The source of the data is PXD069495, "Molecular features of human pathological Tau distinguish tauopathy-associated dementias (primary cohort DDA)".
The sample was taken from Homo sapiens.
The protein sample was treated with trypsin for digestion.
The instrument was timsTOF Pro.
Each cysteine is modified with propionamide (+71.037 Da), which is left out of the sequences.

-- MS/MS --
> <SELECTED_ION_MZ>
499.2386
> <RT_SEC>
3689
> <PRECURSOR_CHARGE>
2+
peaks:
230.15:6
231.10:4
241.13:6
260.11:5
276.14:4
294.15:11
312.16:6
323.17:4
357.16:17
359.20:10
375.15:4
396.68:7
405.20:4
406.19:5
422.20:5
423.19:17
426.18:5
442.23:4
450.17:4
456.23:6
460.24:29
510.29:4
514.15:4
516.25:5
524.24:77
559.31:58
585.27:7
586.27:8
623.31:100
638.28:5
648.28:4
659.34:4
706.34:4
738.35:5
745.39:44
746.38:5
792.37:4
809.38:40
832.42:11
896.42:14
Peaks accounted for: y2 at 294.15, y3 at 423.19, y4 at 524.24, y5 at 623.31, y5²⁺ at 312.16, y6 at 809.38, y6²⁺ at 405.20, y7 at 896.42, y2-CH4SO at 230.15, y2-H2O at 276.14, y3-CH4SO at 359.20, y4-CH4SO at 460.24, y5-CH4SO at 559.31, y6-CH4SO at 745.39, y6-NH3 at 792.37, y6-NH3²⁺ at 396.68, y7-CH4SO at 832.42, b3-H2O at 357.16, b4-H2O at 456.23, int WVTE at 516.25
Possible sequences:
  TSWVTEM[Oxidation]K	99%
Calculated monoisotopic mass: 996.4586 Da
Matched intensity: 83%
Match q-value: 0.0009
Protein: Spectrin alpha chain, non-erythrocytic 1 (SPTAN1, Q13813)
Termini: one end was not made by the enzyme